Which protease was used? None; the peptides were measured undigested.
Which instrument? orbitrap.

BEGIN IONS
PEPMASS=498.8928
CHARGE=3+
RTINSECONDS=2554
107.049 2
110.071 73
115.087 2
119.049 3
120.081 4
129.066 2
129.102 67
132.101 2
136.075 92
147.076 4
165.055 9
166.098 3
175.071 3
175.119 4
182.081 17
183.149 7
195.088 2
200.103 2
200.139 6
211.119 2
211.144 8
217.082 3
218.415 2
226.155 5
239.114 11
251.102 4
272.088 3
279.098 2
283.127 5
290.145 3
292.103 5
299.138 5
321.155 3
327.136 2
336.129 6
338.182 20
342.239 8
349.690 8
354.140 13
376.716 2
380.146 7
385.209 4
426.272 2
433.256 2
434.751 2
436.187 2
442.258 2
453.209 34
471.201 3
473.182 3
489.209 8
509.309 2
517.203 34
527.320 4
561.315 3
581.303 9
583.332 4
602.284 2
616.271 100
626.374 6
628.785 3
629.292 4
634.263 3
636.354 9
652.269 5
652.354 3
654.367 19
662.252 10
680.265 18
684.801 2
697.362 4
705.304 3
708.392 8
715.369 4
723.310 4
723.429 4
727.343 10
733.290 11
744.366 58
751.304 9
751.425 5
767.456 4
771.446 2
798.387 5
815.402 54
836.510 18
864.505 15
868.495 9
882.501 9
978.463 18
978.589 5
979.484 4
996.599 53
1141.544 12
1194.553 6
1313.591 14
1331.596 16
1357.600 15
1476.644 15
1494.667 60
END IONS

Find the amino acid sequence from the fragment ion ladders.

Precursor m/z 498.8928, charge 3+, neutral mass 1493.657 Da.

From a start of water plus a proton (19.018), the y ions read from the C-terminal end:
y1 182.081: +163.063 = Y
y2 338.182: +156.101 = R
y3 453.209: +115.027 = D
y4 616.271: +163.062 = Y
y5 744.366: +128.095 = K
y6 815.402: +71.036 = A
y7 978.463: +163.061 = Y
y(n) 1357.600: +379.137 = residues left unassigned
The whole peptide (MH+) lies 137.06 above the last y ion, matching H

b series read N-terminus first; origin at a proton (1.007):
b2 239.114: +238.107 = a mass that would fit H + T
b3 354.140: +115.026 = D
b4 517.203: +163.063 = Y
b5 680.265: +163.062 = Y
b6 751.304: +71.039 = A
b(n) 1313.591: +562.287 = residues left unassigned
From the last b ion to the whole peptide (MH+ - H2O): 163.06 = Y

Joining the ladders at b 239.114 and y 1357.600: 101.04 = T

matched_peptide = HTDYYAKYDRY; calculated_mass = 1493.658 Da.

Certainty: very strong, 99%
Peak annotations: 182.081 = y1, 338.182 = y2, 453.209 = y3, 616.271 = y4, 744.366 = y5, 815.402 = y6, 978.463 = y7, 628.785 = y9++, 1357.600 = y10, 239.114 = b2, 354.140 = b3, 517.203 = b4, 680.265 = b5, 751.304 = b6, 1313.591 = b10, 321.155 = y2-NH3, 727.343 = y5-NH3, 336.129 = b3-H2O, 662.252 = b5-H2O, 733.290 = b6-H2O, 211.119 = a2, 489.209 = a4, 652.269 = a5, 723.310 = a6, 1494.667 = precursor, 200.139 = int. AK, 217.082 = int. TD, 251.102 = int. DY-CO, 279.098 = int. DY, 299.138 = int. YY-CO, 327.136 = int. YY, 380.146 = int. TDY, 110.071 = Imm-H, 136.075 = Imm-Y, 629.292 = y9++ iso1